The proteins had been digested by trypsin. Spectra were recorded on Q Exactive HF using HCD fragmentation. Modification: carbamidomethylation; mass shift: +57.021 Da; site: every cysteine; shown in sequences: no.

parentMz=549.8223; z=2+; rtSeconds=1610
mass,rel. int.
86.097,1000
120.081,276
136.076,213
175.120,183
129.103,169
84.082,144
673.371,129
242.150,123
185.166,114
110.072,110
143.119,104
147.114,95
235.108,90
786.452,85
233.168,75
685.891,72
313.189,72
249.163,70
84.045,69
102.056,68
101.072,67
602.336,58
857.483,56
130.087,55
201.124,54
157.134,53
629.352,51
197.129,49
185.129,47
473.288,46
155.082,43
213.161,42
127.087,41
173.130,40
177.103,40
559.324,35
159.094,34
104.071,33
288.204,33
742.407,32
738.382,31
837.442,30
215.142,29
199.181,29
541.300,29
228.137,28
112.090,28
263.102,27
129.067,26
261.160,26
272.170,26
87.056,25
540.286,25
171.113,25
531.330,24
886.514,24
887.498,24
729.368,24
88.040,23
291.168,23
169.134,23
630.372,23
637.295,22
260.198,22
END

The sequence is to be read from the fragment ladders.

With a charge of 2+, the precursor at m/z 549.8223 amounts to 1097.630 Da as a neutral molecule.

y series, C-terminal residue first, counted from water plus a proton (19.018):
y1 175.120: +156.102 = R
y2 288.204: +113.084 = L/I
y4 473.288: +185.084 = a gap that could be A + N, or G + Q
y5 602.336: +129.048 = E
y6 673.371: +71.035 = A
y7 786.452: +113.081 = L/I
y8 857.483: +71.031 = A
From: last y ion; to: whole peptide (MH+); difference: 241.15 = a gap that could be L/I + Q

b series read N-terminus first; origin at a proton (1.007):
b2 242.150: +241.143 = a gap that could be L/I + Q
b3 313.189: +71.039 = A

These steps get as far as {241.143}ALAE{185.084}LR, leaving the gaps open. Each L may be isoleucine.

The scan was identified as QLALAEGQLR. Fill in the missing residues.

Gap 241.143 -> QL (241.143)
Gap 185.084 -> GQ (185.080)
Peptide mass: 1097.619 Da (calculated).

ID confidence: 0.99
Fragment assignments:
  175.120 y1
  288.204 y2
  473.288 y4
  602.336 y5
  673.371 y6
  786.452 y7
  857.483 y8
  242.150 b2
  313.189 b3
  101.072 a1
  541.300 p-NH3^2+
  84.045 Imm-E-H2O
  86.097 Imm-L/I
  102.056 Imm-E